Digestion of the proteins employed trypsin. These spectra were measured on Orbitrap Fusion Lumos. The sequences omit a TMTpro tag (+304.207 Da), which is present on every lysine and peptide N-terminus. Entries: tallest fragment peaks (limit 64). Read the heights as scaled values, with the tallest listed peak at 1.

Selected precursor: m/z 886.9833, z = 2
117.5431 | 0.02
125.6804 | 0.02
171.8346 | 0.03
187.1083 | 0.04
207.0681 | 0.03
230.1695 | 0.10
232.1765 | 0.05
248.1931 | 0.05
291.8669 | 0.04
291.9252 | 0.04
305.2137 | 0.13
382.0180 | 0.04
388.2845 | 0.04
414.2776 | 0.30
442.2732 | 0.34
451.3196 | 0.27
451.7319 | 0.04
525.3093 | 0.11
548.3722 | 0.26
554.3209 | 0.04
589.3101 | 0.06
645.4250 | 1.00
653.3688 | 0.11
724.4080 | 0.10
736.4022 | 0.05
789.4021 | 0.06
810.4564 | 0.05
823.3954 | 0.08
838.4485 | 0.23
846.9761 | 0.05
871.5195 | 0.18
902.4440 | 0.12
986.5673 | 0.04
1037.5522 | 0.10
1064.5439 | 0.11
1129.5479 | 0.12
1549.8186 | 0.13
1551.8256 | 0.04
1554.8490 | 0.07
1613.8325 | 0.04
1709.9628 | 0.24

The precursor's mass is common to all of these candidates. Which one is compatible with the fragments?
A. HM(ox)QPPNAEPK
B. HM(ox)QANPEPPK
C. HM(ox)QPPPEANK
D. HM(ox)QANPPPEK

B

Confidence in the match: 99%
Peaks accounted for:
451.3196  y_1
548.3722  y_2
645.4250  y_3
871.5195  y_5
442.2732  b_1
589.3101  b_2
902.4440  b_5
451.7319  b_5 2+
525.3093  b_2-CH4SO
653.3688  b_3-CH4SO
724.4080  b_4-CH4SO
838.4485  b_5-CH4SO
1064.5439  b_7-CH4SO
414.2776  a_1
305.2137  cleaved tag